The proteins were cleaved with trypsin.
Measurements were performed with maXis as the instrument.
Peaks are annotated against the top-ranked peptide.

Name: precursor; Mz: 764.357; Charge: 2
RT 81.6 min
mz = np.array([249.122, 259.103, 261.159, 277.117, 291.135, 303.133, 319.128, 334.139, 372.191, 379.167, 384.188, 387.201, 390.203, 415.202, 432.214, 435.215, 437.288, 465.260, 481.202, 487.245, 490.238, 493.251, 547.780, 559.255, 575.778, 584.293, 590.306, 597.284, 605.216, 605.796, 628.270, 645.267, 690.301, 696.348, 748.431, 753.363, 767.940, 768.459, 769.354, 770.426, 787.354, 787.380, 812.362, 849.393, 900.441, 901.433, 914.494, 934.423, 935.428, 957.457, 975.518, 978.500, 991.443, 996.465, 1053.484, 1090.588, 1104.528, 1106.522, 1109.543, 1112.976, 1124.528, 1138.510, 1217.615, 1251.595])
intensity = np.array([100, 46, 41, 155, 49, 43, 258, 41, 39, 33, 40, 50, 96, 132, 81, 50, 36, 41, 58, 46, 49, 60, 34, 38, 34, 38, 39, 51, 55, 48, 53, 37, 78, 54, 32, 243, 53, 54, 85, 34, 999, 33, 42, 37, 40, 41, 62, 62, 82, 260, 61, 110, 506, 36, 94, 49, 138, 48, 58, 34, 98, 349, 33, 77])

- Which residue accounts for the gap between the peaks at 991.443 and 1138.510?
  Gap 147.067: phenylalanine (F), residue mass 147.068.

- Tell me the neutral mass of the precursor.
  1526.699 Da, calculated as (m/z − 1.00728) × 2.

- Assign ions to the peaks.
  y(3) 490.24
y(5) 690.30
y(6) 787.35
y(7) 934.42
y(8) 991.44
y(9) 1138.51
y(10) 1251.60
b(2) 277.12
b(3) 390.20
b(2)-H2O 259.10
b(3)-H2O 372.19
a(2) 249.12
int. FI 261.16

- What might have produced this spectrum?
  EFIFGFPPCWER 99%